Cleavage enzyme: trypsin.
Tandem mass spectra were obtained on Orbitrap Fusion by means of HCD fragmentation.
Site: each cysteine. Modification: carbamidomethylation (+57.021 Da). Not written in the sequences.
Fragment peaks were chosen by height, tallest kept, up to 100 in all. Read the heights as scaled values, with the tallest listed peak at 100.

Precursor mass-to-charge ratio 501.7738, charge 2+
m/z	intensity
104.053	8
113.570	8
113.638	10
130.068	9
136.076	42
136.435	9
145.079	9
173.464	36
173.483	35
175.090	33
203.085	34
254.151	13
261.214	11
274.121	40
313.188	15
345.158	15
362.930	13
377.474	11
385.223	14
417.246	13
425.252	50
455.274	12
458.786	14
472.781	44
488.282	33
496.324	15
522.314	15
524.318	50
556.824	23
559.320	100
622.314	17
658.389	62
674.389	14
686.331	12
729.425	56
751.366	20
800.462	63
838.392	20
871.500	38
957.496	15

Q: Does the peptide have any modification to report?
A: No, nothing to report.

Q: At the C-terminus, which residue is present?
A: K, that is, lysine.

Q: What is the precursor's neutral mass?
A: Result 1001.533 Da; calc: (m/z − 1.00728) × 2.

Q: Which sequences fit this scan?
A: MAAAVAAAAQK
Reliability: 0.99
Also possible: none close

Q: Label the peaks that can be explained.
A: y6 559.320; y9 800.462; y7 658.389; y8 729.425; b3 274.121; y10 871.500; b2 203.085; y5 488.282; a2 175.090; b4 345.158; internal-AAAV 313.188; y4 417.246; Imm-M 104.053

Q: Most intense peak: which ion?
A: It is y6 at m/z 559.320: the last 6 residues (AAAAQK), charge 1+.

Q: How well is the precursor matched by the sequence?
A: Since the calculated m/z is 501.7737, the error works out to +0.2 ppm.

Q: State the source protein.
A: phosphopyruvate hydratase (SJAG_02369, B6K2A1), residues 116 to 126 (shared; other genes: 2).